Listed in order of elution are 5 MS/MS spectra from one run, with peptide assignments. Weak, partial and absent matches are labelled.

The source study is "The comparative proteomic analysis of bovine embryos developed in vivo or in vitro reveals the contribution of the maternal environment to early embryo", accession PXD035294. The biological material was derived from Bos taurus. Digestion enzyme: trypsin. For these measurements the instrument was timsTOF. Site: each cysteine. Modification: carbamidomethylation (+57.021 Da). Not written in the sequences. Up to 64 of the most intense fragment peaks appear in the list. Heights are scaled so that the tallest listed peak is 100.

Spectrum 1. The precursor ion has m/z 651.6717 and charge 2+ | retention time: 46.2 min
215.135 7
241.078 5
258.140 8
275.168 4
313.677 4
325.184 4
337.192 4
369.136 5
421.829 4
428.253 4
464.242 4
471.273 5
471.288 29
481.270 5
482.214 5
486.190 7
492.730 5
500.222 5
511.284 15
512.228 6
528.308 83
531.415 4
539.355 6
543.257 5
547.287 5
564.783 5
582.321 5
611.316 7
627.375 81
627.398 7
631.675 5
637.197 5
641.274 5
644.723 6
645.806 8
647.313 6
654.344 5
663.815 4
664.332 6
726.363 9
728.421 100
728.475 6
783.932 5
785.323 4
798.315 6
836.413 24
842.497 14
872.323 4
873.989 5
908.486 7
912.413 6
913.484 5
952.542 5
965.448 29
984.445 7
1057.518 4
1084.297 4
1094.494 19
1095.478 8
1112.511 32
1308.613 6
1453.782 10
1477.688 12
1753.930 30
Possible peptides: no confident match

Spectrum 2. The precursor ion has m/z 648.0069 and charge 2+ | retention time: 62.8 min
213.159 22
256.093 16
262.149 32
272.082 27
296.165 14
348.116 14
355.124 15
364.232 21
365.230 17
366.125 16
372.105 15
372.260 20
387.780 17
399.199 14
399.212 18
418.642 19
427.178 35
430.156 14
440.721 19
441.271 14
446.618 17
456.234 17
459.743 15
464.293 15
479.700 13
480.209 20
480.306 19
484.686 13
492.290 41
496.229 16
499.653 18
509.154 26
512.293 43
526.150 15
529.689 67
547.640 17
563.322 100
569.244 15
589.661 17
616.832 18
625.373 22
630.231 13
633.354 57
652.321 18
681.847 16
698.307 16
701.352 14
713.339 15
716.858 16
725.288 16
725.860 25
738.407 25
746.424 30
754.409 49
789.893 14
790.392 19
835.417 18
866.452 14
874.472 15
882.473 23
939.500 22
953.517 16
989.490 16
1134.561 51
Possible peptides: unassigned

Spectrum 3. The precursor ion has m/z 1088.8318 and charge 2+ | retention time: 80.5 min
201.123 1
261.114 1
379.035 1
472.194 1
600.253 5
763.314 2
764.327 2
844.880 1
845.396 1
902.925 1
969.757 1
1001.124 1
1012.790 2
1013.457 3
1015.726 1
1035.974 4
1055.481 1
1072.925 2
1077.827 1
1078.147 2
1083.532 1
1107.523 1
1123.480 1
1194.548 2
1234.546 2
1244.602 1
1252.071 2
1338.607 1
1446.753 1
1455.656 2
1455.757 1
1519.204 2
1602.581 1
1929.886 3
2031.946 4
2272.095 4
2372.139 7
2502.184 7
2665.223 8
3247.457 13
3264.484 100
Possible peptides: no confident match

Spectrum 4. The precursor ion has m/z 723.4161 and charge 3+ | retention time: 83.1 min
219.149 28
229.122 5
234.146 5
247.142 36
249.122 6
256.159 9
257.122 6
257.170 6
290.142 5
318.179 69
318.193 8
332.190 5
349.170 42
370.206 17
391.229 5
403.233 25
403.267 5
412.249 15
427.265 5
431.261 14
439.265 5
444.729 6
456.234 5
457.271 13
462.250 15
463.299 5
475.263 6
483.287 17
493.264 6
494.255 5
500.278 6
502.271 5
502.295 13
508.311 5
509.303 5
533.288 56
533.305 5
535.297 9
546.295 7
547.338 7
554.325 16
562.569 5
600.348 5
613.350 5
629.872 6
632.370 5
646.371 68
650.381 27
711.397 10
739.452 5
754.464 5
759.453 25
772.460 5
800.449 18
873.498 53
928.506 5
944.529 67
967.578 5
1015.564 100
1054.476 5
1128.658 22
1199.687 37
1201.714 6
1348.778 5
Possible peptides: unidentified

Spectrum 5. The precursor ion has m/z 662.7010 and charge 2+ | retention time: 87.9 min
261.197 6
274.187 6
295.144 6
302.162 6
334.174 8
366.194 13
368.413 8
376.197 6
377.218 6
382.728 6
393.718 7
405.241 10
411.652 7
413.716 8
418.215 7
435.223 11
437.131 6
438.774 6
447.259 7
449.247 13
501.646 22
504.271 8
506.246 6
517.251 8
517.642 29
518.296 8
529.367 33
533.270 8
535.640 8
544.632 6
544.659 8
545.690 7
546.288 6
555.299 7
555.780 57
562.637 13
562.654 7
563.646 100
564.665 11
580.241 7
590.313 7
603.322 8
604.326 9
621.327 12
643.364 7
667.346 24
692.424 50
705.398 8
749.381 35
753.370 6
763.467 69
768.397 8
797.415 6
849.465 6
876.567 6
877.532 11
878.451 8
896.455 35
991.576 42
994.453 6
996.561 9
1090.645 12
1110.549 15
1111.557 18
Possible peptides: unassigned